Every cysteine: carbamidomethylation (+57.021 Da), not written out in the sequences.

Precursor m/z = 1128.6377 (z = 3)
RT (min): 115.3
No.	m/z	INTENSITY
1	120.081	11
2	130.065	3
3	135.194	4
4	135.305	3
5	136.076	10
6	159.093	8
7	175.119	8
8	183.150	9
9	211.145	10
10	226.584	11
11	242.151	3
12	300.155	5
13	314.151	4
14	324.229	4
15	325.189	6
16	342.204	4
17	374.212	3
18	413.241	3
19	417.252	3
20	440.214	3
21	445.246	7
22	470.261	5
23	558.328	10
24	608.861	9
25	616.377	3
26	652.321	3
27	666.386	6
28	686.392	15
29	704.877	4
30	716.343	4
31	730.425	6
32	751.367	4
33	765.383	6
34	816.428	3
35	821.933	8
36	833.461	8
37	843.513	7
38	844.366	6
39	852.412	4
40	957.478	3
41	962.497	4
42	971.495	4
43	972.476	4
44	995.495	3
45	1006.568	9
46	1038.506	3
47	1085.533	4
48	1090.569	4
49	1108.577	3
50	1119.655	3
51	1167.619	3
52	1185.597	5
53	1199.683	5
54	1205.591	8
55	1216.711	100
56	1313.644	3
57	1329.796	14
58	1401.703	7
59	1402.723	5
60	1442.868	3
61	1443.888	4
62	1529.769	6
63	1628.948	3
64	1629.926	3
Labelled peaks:
y1	175.12
y5	616.38
y6	730.43
y7	843.51
y8	1006.57
y9	1119.66
y10	1216.71
y10++	608.86
y11	1329.80
y12	1442.87
y14	1628.95
b4	445.25
b5	558.33
b6	686.39
b7	833.46
b8	962.50
b9	1090.57
b10	1205.59
b12	1401.70
b13	1529.77
y10-NH3	1199.68
b3-H2O	314.15
b7-NH3	816.43
a4	417.25
int. PI-CO	183.15
int. PI	211.15
int. LQ	242.15
int. LDA	300.16
int. PIL	324.23
int. PVQ	325.19
int. ILD	342.20
int. PLY	374.21
int. ILDA	413.24
int. QDPV	440.21
int. QILD	470.26
int. PVQILD	666.39
immonium F	120.08
immonium Y	136.08
Peptide: FSPILQFEQDPVQILDALLPLYLNSQILR (very strong, 99%)
Theoretical neutral mass: 3382.8541 Da
Mass error: +11.0 ppm
Share of listed intensity explained: 74%
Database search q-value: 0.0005

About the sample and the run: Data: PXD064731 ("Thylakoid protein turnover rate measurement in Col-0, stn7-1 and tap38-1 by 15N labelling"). The biological source of the sample is Arabidopsis thaliana. Sample conditions: strain: Col-0; genotype: wild type; treatment: 15N metabolic labelling. Proteins were subjected to digestion with trypsin. For these measurements the instrument was Orbitrap Exploris 240 and fragmentation was done by HCD.